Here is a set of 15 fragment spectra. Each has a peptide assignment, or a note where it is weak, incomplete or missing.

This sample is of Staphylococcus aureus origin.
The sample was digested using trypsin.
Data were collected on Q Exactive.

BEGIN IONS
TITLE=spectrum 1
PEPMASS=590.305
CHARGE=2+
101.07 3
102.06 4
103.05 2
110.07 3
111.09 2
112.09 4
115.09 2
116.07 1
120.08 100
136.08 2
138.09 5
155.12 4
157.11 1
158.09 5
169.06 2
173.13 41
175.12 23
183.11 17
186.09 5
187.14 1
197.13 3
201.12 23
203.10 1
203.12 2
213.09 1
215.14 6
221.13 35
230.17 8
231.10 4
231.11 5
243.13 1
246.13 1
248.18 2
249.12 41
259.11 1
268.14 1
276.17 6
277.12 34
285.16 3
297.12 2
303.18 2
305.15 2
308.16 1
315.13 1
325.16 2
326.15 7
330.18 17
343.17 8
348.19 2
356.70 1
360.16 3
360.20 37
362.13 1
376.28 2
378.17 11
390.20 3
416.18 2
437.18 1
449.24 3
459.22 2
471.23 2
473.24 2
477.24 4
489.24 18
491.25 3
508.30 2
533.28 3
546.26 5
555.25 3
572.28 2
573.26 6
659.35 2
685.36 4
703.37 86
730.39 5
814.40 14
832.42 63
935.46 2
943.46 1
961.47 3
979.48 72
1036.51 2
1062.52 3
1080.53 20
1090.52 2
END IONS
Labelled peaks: none made
Peptide candidates: not identified

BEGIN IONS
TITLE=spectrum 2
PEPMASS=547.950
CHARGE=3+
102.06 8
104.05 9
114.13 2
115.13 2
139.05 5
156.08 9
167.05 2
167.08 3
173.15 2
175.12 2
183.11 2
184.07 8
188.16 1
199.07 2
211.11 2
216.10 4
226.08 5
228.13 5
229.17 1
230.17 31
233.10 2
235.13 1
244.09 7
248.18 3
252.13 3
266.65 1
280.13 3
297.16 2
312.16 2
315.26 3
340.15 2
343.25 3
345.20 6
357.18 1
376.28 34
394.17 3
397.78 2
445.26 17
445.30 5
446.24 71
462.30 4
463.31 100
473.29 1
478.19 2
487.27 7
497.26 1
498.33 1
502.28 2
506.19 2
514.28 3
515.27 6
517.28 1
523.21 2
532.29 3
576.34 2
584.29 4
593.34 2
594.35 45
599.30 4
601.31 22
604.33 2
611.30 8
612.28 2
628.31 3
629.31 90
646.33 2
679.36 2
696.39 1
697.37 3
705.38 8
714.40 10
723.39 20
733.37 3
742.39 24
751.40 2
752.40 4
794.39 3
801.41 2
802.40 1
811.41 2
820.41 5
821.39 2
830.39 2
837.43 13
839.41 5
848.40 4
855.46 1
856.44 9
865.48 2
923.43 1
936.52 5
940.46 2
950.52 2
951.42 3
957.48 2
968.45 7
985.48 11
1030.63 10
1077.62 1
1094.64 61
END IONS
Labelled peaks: none made
Peptide candidates: unknown

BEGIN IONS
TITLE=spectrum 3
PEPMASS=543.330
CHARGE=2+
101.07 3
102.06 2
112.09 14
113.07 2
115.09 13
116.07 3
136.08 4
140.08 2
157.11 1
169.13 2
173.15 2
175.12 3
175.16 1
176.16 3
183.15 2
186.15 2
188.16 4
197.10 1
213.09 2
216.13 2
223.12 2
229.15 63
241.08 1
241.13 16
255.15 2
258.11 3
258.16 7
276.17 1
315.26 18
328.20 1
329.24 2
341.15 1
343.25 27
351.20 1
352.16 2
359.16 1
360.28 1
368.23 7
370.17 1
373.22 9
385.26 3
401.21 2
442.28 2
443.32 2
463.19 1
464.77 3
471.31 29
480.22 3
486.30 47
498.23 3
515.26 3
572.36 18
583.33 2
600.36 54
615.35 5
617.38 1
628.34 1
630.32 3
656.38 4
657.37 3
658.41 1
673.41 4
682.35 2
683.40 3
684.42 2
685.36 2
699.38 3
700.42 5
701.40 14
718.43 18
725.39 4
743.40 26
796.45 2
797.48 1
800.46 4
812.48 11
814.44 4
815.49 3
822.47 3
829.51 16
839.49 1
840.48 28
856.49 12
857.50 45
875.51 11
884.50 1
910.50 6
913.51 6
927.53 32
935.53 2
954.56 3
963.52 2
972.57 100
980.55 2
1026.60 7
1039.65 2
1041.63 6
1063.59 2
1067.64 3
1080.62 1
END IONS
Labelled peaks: none made
Peptide candidates: not identified

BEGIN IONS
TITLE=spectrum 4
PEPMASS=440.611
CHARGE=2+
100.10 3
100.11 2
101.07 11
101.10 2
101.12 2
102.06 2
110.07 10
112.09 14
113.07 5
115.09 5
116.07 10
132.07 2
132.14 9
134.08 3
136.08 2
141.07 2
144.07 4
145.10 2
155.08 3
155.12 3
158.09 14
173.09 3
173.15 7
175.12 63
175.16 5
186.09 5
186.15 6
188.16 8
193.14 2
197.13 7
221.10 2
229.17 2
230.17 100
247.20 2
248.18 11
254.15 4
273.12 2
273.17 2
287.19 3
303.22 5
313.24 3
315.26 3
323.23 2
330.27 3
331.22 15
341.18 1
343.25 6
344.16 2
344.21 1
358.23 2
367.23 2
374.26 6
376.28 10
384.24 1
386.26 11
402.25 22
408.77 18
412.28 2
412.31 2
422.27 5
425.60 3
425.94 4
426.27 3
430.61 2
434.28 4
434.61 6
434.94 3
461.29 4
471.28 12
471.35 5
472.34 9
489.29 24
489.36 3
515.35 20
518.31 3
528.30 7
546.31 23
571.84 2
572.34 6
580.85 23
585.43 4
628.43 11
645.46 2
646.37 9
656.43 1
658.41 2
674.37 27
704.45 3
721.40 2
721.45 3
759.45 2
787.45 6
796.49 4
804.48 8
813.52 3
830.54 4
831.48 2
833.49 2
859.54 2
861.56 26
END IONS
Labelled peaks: none made
Peptide candidates: no peptide assigned

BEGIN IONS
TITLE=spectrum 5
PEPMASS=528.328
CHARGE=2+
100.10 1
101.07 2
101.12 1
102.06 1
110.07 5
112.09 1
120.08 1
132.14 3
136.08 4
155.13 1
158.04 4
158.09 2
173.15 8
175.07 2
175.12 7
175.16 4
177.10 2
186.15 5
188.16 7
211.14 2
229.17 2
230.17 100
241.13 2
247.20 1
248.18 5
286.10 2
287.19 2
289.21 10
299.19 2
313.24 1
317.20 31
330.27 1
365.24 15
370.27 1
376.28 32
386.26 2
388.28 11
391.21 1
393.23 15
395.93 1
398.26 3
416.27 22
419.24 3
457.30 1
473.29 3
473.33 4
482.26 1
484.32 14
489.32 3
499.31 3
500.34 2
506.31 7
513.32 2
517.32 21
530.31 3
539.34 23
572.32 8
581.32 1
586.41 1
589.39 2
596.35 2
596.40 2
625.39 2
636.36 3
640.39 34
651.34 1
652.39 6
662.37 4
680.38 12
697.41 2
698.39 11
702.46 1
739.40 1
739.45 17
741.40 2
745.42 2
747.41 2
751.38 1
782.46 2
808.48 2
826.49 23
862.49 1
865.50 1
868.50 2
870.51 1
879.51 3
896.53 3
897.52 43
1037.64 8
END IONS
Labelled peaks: none made
Peptide candidates: no reliable match

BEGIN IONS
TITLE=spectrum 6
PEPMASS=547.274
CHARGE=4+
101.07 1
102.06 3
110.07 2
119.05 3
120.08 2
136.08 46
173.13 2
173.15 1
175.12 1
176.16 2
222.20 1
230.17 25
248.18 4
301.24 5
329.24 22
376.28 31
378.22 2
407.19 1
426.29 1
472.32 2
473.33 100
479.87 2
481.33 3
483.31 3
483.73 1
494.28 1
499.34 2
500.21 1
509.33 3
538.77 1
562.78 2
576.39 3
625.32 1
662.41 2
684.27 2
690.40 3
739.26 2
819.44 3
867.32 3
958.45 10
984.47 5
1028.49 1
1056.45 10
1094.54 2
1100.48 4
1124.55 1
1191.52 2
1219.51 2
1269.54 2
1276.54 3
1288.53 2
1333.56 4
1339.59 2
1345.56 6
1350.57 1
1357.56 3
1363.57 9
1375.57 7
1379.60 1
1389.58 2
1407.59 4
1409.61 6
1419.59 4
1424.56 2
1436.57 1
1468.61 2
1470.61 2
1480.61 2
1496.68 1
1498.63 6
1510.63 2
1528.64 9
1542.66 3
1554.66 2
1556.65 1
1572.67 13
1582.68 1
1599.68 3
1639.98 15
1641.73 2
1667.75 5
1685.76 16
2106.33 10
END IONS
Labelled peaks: none made
Peptide candidates: unassigned

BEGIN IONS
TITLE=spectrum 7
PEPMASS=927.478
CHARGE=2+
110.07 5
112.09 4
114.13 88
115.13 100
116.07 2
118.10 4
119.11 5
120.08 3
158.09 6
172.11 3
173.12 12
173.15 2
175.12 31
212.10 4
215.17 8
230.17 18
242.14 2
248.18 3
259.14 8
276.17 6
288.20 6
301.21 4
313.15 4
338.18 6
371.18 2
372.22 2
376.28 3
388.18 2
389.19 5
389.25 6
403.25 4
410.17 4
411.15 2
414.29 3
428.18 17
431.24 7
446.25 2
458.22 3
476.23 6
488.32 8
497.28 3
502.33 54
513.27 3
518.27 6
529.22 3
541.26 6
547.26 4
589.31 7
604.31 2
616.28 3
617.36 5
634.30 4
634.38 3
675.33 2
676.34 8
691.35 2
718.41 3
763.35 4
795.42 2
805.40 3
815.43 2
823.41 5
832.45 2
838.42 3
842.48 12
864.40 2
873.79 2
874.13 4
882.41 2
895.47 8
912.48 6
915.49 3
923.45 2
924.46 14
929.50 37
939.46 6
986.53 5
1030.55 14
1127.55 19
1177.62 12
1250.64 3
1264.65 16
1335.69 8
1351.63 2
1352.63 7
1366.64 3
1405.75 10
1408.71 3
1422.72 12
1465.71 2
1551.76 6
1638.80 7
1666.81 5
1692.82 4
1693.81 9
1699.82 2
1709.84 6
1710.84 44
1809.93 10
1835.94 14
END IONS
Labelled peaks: none made
Peptide candidates: unknown

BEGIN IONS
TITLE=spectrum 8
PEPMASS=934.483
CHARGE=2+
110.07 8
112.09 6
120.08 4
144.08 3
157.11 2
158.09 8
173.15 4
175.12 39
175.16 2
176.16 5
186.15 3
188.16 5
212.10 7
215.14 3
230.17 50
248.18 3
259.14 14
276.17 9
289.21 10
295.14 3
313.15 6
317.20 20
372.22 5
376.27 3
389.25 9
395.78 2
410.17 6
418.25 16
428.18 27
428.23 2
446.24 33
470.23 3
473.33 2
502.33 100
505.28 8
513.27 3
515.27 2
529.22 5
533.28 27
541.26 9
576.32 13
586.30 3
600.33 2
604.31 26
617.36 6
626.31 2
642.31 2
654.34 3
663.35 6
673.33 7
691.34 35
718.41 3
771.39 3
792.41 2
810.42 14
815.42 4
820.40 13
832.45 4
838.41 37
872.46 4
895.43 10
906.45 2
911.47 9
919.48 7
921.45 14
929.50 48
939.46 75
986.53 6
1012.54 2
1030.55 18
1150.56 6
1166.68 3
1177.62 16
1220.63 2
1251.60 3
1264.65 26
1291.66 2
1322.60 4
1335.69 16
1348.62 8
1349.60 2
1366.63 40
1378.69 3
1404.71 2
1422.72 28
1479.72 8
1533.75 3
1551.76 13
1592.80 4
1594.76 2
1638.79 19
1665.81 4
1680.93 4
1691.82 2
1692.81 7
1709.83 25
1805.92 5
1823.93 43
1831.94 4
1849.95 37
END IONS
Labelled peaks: none made
Peptide candidates: no reliable match

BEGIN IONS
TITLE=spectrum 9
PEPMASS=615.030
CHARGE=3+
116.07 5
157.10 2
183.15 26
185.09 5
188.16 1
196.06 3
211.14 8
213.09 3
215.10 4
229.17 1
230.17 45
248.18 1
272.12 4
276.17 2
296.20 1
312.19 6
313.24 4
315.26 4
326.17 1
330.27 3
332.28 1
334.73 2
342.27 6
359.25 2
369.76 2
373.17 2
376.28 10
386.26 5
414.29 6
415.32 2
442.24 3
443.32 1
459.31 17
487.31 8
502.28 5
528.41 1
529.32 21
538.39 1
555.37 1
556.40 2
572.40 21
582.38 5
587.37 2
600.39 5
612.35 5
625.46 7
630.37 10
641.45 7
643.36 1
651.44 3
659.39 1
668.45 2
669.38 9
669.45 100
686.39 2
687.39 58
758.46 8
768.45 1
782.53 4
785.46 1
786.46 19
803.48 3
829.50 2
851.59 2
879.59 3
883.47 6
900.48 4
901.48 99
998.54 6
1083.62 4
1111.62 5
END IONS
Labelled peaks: none made
Peptide candidates: unknown

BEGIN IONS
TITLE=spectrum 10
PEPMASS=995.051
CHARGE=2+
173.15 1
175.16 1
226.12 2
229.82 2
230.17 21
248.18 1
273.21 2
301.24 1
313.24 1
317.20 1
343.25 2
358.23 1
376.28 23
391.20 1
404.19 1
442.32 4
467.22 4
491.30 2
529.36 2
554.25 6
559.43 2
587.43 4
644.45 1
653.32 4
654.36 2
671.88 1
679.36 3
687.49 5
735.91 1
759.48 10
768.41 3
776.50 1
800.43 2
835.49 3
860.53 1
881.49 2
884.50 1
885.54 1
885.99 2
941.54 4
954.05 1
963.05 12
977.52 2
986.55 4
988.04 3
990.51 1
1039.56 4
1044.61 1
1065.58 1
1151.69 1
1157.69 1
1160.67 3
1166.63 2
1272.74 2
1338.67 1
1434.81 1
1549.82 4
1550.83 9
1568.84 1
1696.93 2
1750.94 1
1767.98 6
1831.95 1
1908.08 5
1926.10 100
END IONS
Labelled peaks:
230.17  tag ion
376.28  y1
491.30  y2
559.43  a1
587.43  b1
644.45  b2
654.36  y3
759.48  b3
768.41  y4
860.53  b4
881.49  y5
963.05  p-CH4SO++
1044.61  b6-CH4SO
1065.58  y7-CH4SO
1157.69  b7-CH4SO
1166.63  y8-CH4SO
1338.67  y10-CH4SO
1434.81  b9-CH4SO
1549.82  b10-CH4SO
Peptide candidates:
1) [TMT6plex]-K[TMT6plex]GDTM[Oxidation]TINYDK[TMT6plex] [firm, 99%]
PTMs: a TMT 6/10/11-plex tag on the N-terminus, a TMT 6/10/11-plex tag on K1, oxidation on M5 and a TMT 6/10/11-plex tag on K11
Theoretical neutral mass: 1988.0857 Da
Intensity explained: 32%
Backbone bonds with an ion: 9 of 10
Taxon: Staphylococcus aureus

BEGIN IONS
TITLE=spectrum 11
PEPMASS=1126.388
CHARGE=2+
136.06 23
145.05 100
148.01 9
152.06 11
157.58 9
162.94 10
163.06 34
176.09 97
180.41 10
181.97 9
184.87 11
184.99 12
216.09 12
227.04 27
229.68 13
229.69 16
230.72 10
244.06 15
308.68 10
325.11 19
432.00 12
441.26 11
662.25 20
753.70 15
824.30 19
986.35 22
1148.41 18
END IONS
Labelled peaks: none made
Peptide candidates: not identified

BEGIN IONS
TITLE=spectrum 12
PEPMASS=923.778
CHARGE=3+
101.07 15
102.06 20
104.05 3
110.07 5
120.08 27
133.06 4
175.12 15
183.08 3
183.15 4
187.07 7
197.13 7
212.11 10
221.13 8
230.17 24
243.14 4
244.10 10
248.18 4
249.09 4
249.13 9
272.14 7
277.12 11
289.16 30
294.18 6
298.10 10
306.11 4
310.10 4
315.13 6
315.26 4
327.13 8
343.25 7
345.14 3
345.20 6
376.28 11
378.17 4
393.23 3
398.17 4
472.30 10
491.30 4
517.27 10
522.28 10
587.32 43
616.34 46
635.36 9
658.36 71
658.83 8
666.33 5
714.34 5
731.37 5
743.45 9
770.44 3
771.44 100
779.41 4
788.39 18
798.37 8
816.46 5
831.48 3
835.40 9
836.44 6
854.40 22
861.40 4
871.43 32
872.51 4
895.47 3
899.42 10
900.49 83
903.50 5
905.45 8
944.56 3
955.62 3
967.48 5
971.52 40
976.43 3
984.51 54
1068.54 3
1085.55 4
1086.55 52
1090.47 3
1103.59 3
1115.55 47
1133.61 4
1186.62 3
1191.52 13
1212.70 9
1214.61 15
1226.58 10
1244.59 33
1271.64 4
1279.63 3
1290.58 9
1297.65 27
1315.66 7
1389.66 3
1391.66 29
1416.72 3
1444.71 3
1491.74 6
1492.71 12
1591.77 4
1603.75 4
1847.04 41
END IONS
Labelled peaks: none made
Peptide candidates: unidentified

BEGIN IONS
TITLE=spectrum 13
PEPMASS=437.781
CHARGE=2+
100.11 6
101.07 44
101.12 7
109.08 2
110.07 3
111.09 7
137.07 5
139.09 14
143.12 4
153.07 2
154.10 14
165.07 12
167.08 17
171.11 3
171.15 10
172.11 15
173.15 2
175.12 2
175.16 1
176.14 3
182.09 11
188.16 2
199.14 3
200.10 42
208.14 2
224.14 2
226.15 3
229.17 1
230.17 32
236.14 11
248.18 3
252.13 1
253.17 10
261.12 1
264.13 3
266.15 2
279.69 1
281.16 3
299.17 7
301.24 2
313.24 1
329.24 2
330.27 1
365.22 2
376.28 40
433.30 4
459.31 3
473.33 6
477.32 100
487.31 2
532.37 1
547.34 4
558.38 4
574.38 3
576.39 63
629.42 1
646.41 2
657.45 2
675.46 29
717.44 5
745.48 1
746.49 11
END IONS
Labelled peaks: none made
Peptide candidates: no confident match

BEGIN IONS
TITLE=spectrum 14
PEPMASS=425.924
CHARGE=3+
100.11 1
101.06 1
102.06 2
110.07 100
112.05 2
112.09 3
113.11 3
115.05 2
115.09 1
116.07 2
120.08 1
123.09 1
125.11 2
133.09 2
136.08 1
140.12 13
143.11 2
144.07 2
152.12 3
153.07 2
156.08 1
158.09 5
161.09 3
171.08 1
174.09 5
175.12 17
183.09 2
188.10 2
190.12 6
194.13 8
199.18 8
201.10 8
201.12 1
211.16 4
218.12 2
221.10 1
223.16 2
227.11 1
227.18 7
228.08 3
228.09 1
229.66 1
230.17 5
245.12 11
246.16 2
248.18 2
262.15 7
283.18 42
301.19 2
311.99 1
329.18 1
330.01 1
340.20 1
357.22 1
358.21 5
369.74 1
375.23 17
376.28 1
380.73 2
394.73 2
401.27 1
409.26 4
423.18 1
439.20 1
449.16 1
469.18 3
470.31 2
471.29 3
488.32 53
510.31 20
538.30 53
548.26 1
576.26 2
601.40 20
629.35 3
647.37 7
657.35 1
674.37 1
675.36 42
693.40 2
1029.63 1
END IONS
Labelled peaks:
112.09  immonium R-NH3
158.09  y1-NH3
175.12  y1
230.17  tag ion
329.18  b4-H2O++
357.22  y3-H2O
358.21  y3-NH3
375.23  y3
394.73  b5++
470.31  y4-H2O
471.29  y4-NH3
488.32  y4
601.40  y5
647.37  a4
657.35  b4-H2O
675.36  b4
Peptide candidates:
1) [TMT6plex]-DSSRIISIR [fair, 70%]

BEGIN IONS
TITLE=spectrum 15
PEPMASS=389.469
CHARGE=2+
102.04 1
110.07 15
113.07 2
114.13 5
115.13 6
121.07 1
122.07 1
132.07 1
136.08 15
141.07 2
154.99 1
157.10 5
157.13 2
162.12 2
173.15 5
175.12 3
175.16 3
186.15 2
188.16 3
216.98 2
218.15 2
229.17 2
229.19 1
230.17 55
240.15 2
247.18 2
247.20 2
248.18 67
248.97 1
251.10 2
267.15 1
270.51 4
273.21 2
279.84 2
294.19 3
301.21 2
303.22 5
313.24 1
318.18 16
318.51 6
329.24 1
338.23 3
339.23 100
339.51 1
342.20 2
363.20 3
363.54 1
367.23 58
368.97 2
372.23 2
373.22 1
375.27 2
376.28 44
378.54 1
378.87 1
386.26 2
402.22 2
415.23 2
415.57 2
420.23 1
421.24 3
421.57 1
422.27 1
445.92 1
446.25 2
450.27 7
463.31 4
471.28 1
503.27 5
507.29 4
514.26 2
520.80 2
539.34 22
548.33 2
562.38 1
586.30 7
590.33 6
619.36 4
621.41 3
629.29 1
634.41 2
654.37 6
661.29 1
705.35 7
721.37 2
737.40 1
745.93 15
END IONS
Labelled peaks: none made
Peptide candidates: not identified